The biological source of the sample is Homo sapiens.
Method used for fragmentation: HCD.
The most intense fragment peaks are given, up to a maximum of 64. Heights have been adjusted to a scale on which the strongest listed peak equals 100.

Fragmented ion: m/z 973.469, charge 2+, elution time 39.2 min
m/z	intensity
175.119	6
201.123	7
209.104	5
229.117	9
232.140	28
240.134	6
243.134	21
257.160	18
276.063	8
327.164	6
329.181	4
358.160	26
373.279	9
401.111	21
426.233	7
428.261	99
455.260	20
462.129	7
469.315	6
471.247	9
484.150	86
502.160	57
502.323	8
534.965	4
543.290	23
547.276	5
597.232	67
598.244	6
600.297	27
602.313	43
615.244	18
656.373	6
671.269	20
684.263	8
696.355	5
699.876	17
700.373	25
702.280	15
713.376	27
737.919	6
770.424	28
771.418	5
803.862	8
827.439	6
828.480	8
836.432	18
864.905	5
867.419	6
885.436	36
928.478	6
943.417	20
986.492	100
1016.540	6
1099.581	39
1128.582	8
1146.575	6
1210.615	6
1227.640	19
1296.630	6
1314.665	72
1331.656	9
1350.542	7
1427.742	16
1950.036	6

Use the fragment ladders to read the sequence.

The neutral mass of the precursor (m/z 973.469, 2+) is 1944.923 Da.

Reading from the C-terminal end, the y series starts at water plus a proton (19.018):
y1 175.119: +156.101 = R
y2 232.140: +57.021 = G
y4 428.261: +196.121 = possibly P + V
y5 543.290: +115.029 = D
y6 656.373: +113.083 = L/I
y7 770.424: +114.051 = N
y8 885.436: +115.012 = a gap consistent with D
y9 986.492: +101.056 = T
y10 1099.581: +113.089 = L/I
y11 1227.640: +128.059 = Q
y12 1314.665: +87.025 = S
y13 1427.742: +113.077 = L/I
MH+ - last y ion: 518.19 = a gap, not read here

So far the sequence reads <gap 518.19>LSQLT<gap 115.012>NLD<gap 196.121>GR, with masses in place of the unread parts. L is written for L/I.

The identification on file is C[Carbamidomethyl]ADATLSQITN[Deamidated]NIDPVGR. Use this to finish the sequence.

518.19 = C[Carbamidomethyl]ADAT (calculated 518.179)
115.012 = N[Deamidated] (calculated 115.027)
196.121 = PV (calculated 196.121)
Its calculated mass is 1944.921 Da, and the precursor gives 1944.923.

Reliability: 0.90
Also possible: C[Carbamidomethyl]ADATLSQITNN[Deamidated]IDPVGR (0.05)
Interpreted peaks, taking the likeliest candidate: y9 (986.492), y4 (428.261), y12 (1314.665), y10 (1099.581), y8 (885.436), y2 (232.140), y7 (770.424), y5 (543.290), b9-NH3 (943.417), y11 (1227.640), y13 (1427.742), internal ID (229.117), internal LS (201.123), y8-H2O (867.419), y6 (656.373), y1 (175.119), y11-NH3 (1210.615), y12-H2O (1296.630), internal LSQ (329.181)